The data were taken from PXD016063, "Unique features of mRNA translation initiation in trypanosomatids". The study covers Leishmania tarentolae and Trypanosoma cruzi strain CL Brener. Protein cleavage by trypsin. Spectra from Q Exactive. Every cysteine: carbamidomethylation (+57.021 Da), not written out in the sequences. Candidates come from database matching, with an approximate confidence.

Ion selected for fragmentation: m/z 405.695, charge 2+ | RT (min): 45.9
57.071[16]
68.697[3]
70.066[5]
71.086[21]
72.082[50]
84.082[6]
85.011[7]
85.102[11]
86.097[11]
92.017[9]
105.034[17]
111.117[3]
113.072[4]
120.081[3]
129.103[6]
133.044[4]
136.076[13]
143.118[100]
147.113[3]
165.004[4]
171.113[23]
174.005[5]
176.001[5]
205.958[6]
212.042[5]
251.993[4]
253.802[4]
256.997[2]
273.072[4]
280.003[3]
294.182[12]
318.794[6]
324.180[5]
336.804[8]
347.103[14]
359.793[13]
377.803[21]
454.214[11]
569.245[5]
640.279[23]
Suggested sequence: AVADCFK, firm, 98%
Formula: C35H55N9O11S
Theoretical neutral mass: 809.3742 Da
Bonds covered: 5 of 6
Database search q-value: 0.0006
Measured neutral mass: 809.375 Da
Order not fixed by the main ion series: A1-V2
Ion assignments: a2 = 143.118, imm. V = 72.082, y5 = 640.279, b2 = 171.113, ADC internal = 347.103, y2 = 294.182, y3 = 454.214, y1-H2O = 129.103, imm. K-NH3 = 84.082, y4 = 569.245, imm. C(cam) = 133.044, y1 = 147.113, imm. F = 120.081